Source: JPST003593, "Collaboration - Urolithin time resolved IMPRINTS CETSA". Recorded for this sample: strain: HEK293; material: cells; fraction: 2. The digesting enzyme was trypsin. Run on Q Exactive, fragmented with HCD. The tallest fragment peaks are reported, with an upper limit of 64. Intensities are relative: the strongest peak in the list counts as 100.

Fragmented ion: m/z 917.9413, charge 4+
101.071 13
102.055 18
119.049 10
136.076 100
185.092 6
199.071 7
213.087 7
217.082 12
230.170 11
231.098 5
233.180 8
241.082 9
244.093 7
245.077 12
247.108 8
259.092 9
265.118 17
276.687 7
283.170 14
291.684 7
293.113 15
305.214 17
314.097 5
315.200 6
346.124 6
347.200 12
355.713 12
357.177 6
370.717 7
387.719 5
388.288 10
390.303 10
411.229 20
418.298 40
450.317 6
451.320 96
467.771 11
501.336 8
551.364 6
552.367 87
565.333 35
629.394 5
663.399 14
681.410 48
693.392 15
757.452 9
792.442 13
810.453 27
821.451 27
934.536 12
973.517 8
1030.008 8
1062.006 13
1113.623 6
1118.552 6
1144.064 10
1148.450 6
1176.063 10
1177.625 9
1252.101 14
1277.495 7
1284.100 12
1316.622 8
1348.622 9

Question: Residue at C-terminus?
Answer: Residue: lysine (K).

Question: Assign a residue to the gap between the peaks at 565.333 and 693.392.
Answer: They sit 128.059 apart, and that matches glutamine (Q) (residue mass 128.059).

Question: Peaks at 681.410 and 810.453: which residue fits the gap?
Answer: Observed 129.043, residue mass 129.043, matched to glutamate (E).

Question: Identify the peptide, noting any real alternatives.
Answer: [+304.2071]-LM[+15.9949]QQLQDLEEC[+57.0215]REELDTDEYEETK[+304.2071]
Assignment confidence: very high, 99%

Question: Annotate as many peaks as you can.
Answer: [(136.08, "imm Y"), (451.32, "y1"), (552.37, "y2"), (681.41, "y3"), (418.30, "b1"), (565.33, "b2"), (810.45, "y4"), (821.45, "b4"), (102.06, "imm E"), (265.12, "internal-EY-CO"), (305.21, "cleaved tag"), (693.39, "b3"), (293.11, "internal-EY"), (663.40, "y3-H2O"), (792.44, "y4-H2O"), (101.07, "imm Q"), (1062.01, "b14++"), (934.54, "b5"), (1284.10, "b18++"), (217.08, "internal-DT"), (245.08, "internal-DE"), (1176.06, "b16++"), (390.30, "a1"), (757.45, "b4-CH4SO"), (1177.63, "b7"), (241.08, "internal-EE-H2O"), (259.09, "internal-EE"), (1348.62, "b19++"), (501.34, "b2-CH4SO"), (973.52, "y5"), (276.69, "y2++"), (244.09, "internal-QD"), (199.07, "internal-DT-H2O"), (213.09, "internal-ET-H2O"), (357.18, "internal-LQD"), (1113.62, "b7-CH4SO"), (1118.55, "b15++"), (346.12, "internal-TDE"), (231.10, "internal-ET"), (629.39, "b3-CH4SO")]

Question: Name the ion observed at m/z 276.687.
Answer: The peak at m/z 276.687 comes from y2++, that is, the last 2 residues (TK), charge 2+.

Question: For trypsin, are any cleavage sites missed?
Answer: n = 1; after R12.